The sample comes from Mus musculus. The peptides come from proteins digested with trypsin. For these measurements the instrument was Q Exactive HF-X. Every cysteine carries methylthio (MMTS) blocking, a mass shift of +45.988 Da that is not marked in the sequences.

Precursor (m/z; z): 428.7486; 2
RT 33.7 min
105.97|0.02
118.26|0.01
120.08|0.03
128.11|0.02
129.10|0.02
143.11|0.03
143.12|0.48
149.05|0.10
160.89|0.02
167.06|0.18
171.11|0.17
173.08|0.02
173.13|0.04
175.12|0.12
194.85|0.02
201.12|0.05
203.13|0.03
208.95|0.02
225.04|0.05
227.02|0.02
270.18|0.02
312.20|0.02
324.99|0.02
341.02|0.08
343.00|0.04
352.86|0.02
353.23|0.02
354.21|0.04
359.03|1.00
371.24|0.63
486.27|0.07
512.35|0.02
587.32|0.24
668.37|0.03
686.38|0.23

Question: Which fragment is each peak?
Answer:
ion	m/z
a2	143.12
b2	171.11
internal-VT-28	173.13
y1	175.12
internal-VT	201.12
b3	270.18
y3-18	353.23
y3-17	354.21
y3	371.24
y4	486.27
y5	587.32
y6-18	668.37
y6	686.38

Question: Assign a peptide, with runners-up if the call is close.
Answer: GIVTDPVR
Match confidence: 99%

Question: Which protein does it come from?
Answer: Nidogen-1 (Nid1, P10493), residues 1066 to 1073.